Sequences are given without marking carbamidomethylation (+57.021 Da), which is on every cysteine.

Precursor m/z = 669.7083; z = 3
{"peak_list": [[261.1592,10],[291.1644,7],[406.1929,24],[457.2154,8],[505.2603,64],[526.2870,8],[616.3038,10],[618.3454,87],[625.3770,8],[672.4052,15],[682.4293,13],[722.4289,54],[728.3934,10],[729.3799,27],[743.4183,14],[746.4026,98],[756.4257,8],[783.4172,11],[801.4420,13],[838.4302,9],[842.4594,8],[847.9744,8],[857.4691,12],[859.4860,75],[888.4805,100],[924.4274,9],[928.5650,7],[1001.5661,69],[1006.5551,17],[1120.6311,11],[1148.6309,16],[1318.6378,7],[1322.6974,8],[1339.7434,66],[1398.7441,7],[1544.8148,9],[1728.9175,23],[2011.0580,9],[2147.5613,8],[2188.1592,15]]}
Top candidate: ALYKPVTDLFLQLVDSGK
Est. probability: 99%
Close rivals: none
Modifications: none; Intensity explained: 68%; Backbone bonds with an ion: 9 of 17; Protein: Leucine-rich PPR motif-containing protein, mitochondrial (Lrpprc, Q6PB66); Residues: 1247-1264; Protein's organism: Mus musculus; Precursor neutral mass: 2006.103 Da; Residues whose order the peaks leave open: A1-V6, T7-D8, S16-K18
Ions assigned:
- int. LF, 261.1592
- y3, 291.1644
- y4, 406.1929
- y5, 505.2603
- int. PVTDL, 526.2870
- y6, 618.3454
- b6, 672.4052
- y7-18, 728.3934
- y7-17, 729.3799
- b13-17^2, 743.4183
- y7, 746.4026
- b7-17, 756.4257
- y8-17, 842.4594
- y8, 859.4860
- b8, 888.4805
- b9, 1001.5661
- y9, 1006.5551
- a10, 1120.6311
- b10, 1148.6309

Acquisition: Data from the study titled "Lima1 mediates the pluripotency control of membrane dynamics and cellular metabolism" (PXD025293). Sample organism: Mus musculus. Sample details: treatment: proximity-dependent biotinylation of Lima1 interactors; extract: anti-biotin antibody enrichment of biotinylated peptides. Enzyme: trypsin. The experiment used timsTOF Pro as its mass spectrometer. Fragment peaks have been charge-reduced to 1+ wherever their charge could be determined.